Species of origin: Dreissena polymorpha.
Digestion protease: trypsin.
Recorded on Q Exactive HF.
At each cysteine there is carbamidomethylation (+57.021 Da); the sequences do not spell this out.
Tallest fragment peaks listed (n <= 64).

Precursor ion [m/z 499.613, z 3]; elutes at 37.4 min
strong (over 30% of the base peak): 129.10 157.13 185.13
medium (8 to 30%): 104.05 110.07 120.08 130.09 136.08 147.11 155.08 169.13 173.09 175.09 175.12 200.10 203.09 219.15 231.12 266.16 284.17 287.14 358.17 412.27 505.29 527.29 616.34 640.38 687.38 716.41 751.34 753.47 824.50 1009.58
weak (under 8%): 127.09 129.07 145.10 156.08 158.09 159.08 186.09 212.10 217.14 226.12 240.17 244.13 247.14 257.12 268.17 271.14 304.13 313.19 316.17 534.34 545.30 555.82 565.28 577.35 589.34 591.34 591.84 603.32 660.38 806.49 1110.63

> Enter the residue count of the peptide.
14 residues.

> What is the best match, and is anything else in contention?
ALMATGQALIDKHK (0.99)

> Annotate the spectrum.
imm(M) 104.05 | imm(H) 110.07 | y1-H2O 129.10 | y1-NH3 130.09 | internal AT-CO 145.10 | y1 147.11 | internal AT-H2O 155.08 | a2 157.13 | internal GQ-CO 158.09 | internal TG 159.08 | internal AT 173.09 | internal MA-CO 175.09 | b2 185.13 | internal GQ 186.09 | internal MA 203.09 | internal DK 244.13 | internal GQA 257.12 | y2-H2O 266.16 | y2 284.17 | internal TGQ 287.14 | internal MAT 304.13 | b3 316.17 | internal ATGQ 358.17 | y3 412.27 | y9++ 505.29 | y4 527.29 | y10++ 555.82 | y11++ 591.34 | y11++ isotope 591.84 | y5 640.38 | y6 753.47 | y7-H2O 806.49 | y7 824.50 | y9 1009.58 | y10 1110.63
Probable second peptide in the scan: GAALAAAVAER (2+, m/z 500.28): b2 129.07 | y1 175.12 | b3 200.10 | b4 313.19 | y5 545.30 | y6 616.34 | y7 687.38